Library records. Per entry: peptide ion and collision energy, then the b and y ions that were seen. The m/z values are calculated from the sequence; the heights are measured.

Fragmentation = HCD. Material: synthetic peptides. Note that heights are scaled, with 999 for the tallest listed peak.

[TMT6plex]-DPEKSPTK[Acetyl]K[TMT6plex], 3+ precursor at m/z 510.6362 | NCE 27
> 273.694 40 <y2++>
> 324.218 40 <y3++>
> 350.197 470 <b4++>
> 372.744 999 <y4++>
> 376.276 250 <y1+>
> 393.713 509 <b5++>
> 416.260 230 <y5++>
> 442.240 60 <b6++>
> 492.764 100 <b7++>
> 546.381 190 <y2+>
> 577.816 130 <b8++>
> 647.429 140 <y3+>
> 699.387 110 <b4+>
> 744.482 549 <y4+>
> 786.419 300 <b5+>
> 831.514 190 <y5+>

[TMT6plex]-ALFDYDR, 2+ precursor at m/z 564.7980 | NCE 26
> 175.119 629 <y1+>
> 301.207 80 <b1+>
> 414.291 80 <b2+>
> 453.209 839 <y3+>
> 561.360 70 <b3+>
> 676.387 999 <b4+>
> 715.305 40 <y5+>
> 828.389 70 <y6+>
> 839.450 70 <b5+>
> 954.477 619 <b6+>

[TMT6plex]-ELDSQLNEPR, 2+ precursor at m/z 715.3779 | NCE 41
> 175.119 260 <y1+>
> 272.172 999 <y2+>
> 359.213 280 <b1+>
> 401.214 20 <y3+>
> 472.297 100 <b2+>
> 515.257 30 <y4+>
> 587.324 380 <b3+>
> 628.341 50 <y5+>
> 674.356 140 <b4+>
> 756.400 40 <y6+>
> 802.414 350 <b5+>
> 843.432 380 <y7+>
> 915.498 120 <b6+>
> 958.459 70 <y8+>
> 1029.541 130 <b7+>
> 1071.543 110 <y9+>
> 1158.584 90 <b8+>
> 1255.637 50 <b9+>

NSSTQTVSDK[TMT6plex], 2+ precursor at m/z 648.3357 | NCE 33
> 202.082 190 <b2+>
> 289.114 60 <b3+>
> 376.276 270 <y1+>
> 491.303 170 <y2+>
> 578.335 999 <y3+>
> 677.403 390 <y4+>
> 778.451 569 <y5+>
> 906.509 250 <y6+>
> 1007.557 80 <y7+>
> 1094.589 60 <y8+>

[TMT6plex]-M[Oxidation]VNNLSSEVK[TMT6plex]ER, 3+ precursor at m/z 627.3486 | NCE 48
> 175.119 999 <y1+>
> 304.162 140 <y2+>
> 331.213 40 <y3++>
> 377.206 240 <b1+>
> 380.748 210 <y4++>
> 445.269 90 <y5++>
> 476.274 80 <b2+>
> 488.785 90 <y6++>
> 532.301 100 <y7++>
> 588.843 60 <y8++>
> 590.317 70 <b3+>
> 645.864 50 <y9++>
> 661.419 70 <y3+>
> 702.886 60 <y10++>
> 704.360 120 <b4+>
> 752.420 30 <y11++>
> 760.488 90 <y4+>
> 976.562 140 <y6+>
> 1063.594 210 <y7+>
> 1176.679 60 <y8+>

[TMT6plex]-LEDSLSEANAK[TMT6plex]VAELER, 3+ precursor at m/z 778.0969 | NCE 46
> 175.119 779 <y1+>
> 304.162 90 <y2+>
> 343.254 320 <b1+>
> 417.246 340 <y3+>
> 472.297 310 <b2+>
> 546.288 80 <y4+>
> 587.324 999 <b3+>
> 617.325 250 <y5+>
> 629.869 60 <y9++>
> 674.356 799 <b4+>
> 716.394 190 <y6+>
> 787.440 370 <b5+>
> 808.948 80 <b11++>
> 873.483 60 <y14++>
> 874.472 320 <b6+>
> 1003.515 320 <b7+>
> 1073.652 110 <y7+>
> 1074.552 130 <b8+>
> 1188.595 150 <b9+>
> 1259.632 130 <b10+>
> 1329.769 100 <y10+>
> 1458.811 60 <y11+>
> 1545.843 120 <y12+>

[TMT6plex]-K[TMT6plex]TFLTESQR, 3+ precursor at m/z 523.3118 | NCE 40
> 175.119 999 <y1+>
> 294.218 110 <b1++>
> 303.178 40 <y2+>
> 344.742 100 <b2++>
> 390.210 280 <y3+>
> 418.276 310 <b3++>
> 474.818 230 <b4++>
> 519.252 70 <y4+>
> 525.342 200 <b5++>
> 587.428 60 <b1+>
> 589.863 280 <b6++>
> 620.300 120 <y5+>
> 633.379 140 <b7++>
> 697.408 70 <b8++>
> 733.384 180 <y6+>
> 880.452 80 <y7+>
> 981.500 150 <y8+>

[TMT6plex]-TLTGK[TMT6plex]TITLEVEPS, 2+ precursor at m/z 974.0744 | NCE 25
> 203.103 100 <y2+>
> 331.218 10 <b1+>
> 332.145 20 <y3+>
> 587.384 20 <b7++>
> 637.908 30 <b8++>
> 694.450 50 <b9++>
> 758.971 170 <b10++>
> 808.505 250 <b11++>
> 873.027 999 <b12++>
> 921.553 40 <b13++>

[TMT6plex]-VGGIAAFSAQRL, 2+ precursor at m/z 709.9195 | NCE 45
> 132.102 60 <y1+>
> 288.203 150 <y2+>
> 329.239 420 <b1+>
> 386.260 220 <b2+>
> 416.262 70 <y3+>
> 443.282 649 <b3+>
> 487.299 90 <y4+>
> 556.366 729 <b4+>
> 574.331 80 <y5+>
> 627.403 999 <b5+>
> 698.440 819 <b6+>
> 721.399 50 <y6+>
> 792.436 70 <y7+>
> 845.508 180 <b7+>
> 863.473 100 <y8+>
> 932.540 160 <b8+>
> 976.557 30 <y9+>
> 1090.600 160 <y11+>

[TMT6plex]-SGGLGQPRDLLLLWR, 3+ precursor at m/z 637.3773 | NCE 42
> 175.119 999 <y1+>
> 317.202 80 <b1+>
> 361.198 190 <y2+>
> 374.224 50 <b2+>
> 407.271 110 <y6++>
> 431.245 430 <b3+>
> 474.282 180 <y3+>
> 491.785 90 <b8++>
> 544.329 380 <b4+>
> 549.299 440 <b9++>
> 587.366 190 <y4+>
> 591.361 100 <y9++>
> 601.351 400 <b5+>
> 605.841 290 <b10++>
> 662.383 599 <b11++>
> 683.901 30 <y11++>
> 700.450 210 <y5+>
> 718.925 589 <b12++>
> 729.409 370 <b6+>
> 775.467 220 <b13++>
> 797.465 70 <y14++>
> 813.535 290 <y6+>
> 826.462 20 <b7+>
> 868.506 70 <b14++>
> 928.561 170 <y7+>
> 1366.795 20 <y11+>
> 1436.842 20 <b12+>

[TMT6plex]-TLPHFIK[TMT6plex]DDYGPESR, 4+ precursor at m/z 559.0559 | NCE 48
> 175.119 100 <y1+>
> 262.151 180 <y2+>
> 331.218 410 <b1+>
> 339.710 100 <b4++>
> 391.194 10 <y3+>
> 413.245 10 <b5++>
> 444.302 999 <b2+>
> 488.246 30 <y4+>
> 541.355 50 <b3+>
> 545.268 50 <y5+>
> 648.325 10 <y9++>
> 678.414 30 <b4+>
> 704.867 10 <y10++>
> 708.331 110 <y6+>
> 823.358 30 <y7+>

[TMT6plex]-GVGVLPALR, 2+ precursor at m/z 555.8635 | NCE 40
> 175.119 999 <y1+>
> 285.192 20 <y5++>
> 287.192 260 <b1+>
> 288.203 60 <y2+>
> 359.240 20 <y3+>
> 386.260 150 <b2+>
> 443.282 290 <b3+>
> 456.293 230 <y4+>
> 542.350 879 <b4+>
> 569.377 70 <y5+>
> 655.434 769 <b5+>
> 668.445 30 <y6+>
> 725.467 160 <y7+>
> 752.487 40 <b6+>
> 823.524 190 <b7+>
> 824.535 110 <y8+>
> 936.608 60 <b8+>